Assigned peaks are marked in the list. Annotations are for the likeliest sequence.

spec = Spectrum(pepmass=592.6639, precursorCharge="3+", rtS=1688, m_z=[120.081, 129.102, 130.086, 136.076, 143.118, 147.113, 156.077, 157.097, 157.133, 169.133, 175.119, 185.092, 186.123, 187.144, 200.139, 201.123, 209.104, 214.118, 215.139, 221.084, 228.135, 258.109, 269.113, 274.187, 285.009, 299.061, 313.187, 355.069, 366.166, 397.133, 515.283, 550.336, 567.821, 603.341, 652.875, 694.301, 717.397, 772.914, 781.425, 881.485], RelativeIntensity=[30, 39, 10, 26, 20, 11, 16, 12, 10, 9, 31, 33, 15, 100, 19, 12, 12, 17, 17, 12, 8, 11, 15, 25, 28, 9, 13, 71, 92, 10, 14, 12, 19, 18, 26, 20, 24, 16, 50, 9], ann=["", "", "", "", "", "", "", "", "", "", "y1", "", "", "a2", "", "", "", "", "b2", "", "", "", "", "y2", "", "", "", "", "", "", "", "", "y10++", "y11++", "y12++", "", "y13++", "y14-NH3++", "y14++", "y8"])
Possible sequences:
1. TIQEVAPRPVGPQEVR	99%
Modifications: none; Monoisotopic mass: 1774.9690 Da; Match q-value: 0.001; From protein: Quinone oxidoreductase-like protein 2 (Cryzl2, Q3UNZ8); Peptide ends: one end was not made by the enzyme; Residues the ladder does not order: T1-I2, P7-R8, P9-E14

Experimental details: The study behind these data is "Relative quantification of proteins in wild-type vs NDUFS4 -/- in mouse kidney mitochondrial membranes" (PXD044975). The material is from Mus musculus. Digestion was done with trypsin. Instrument: Q Exactive HF (fragmentation by HCD).